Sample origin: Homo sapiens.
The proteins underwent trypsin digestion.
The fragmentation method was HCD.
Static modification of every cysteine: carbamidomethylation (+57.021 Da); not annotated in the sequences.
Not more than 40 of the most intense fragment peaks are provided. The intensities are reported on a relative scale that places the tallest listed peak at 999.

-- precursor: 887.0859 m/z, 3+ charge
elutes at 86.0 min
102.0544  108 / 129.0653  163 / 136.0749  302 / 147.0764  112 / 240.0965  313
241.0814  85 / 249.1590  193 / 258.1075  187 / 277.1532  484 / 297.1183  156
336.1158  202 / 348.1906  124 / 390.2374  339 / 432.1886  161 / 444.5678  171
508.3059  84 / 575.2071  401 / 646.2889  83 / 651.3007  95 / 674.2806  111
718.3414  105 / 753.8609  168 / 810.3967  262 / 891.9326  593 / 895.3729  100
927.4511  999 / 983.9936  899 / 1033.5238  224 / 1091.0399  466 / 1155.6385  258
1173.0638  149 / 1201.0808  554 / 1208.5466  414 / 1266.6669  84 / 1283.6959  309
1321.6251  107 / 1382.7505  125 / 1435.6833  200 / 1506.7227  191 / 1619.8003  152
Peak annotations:
- 927.4511: y16^2+
- 983.9936: y17^2+
- 891.9326: y15^2+
- 1201.0808: y21^2+
- 277.1532: int YL
- 1091.0399: y19^2+
- 1208.5466: y10
- 575.2071: b5-18
- 240.0965: b2-18
- 136.0749: immonium Y
- 810.3967: y14^2+
- 1033.5238: y18^2+
- 336.1158: int GYD
- 1435.6833: y12
- 249.1590: int YL-28
- 1506.7227: y13
- 258.1075: b2
- 753.8609: y13^2+
- 297.1183: b3-18
- 1619.8003: y14
- 348.1906: int IAY
- 674.2806: b6-18
- 102.0544: a1
- 1321.6251: y11
- 718.3414: y12^2+
- 895.3729: y7
- 651.3007: y5
- 241.0814: b2-17
Shortlist: {"EQGYDVIAYLANIGQKEDFEEAR with an M+1 precursor": "fairly high, 90%"}
Taxon: Homo sapiens | Neutral mass: 2658.236 Da (M+1 peak) | Stretches of unproven order: E1-Q2, G3-Y4, G14-K16, E17-D18, F19-R23